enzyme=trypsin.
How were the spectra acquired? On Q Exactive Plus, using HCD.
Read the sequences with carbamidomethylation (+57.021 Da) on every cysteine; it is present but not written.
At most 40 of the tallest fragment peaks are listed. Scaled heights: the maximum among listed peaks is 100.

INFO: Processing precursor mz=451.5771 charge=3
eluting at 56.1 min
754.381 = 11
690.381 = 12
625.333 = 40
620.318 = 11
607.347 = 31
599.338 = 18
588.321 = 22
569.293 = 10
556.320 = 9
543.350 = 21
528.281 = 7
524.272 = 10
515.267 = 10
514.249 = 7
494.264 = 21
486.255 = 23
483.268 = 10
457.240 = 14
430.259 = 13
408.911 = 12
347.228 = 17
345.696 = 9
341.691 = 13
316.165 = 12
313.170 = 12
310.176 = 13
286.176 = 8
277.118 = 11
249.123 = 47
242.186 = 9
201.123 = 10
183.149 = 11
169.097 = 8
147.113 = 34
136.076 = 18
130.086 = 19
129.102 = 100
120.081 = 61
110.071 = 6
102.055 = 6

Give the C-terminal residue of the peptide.
K = lysine.

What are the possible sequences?
LKEDIM[Oxidation]LM[Oxidation]SLK
How sure: 99%

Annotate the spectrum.
147.11: y1 +K
347.23: y3 +SL
494.26: y4 +M[Oxidation]
607.35: y5 +L
754.38: y6 +M[Oxidation]
620.32: y10++
242.19: b2 +LK
486.26: b4 +ED
599.34: b5 +I
129.10: y1-H2O
130.09: y1-NH3
543.35: y5-CH4SO
690.38: y6-CH4SO
588.32: y10-CH4SO++
102.06: immonium E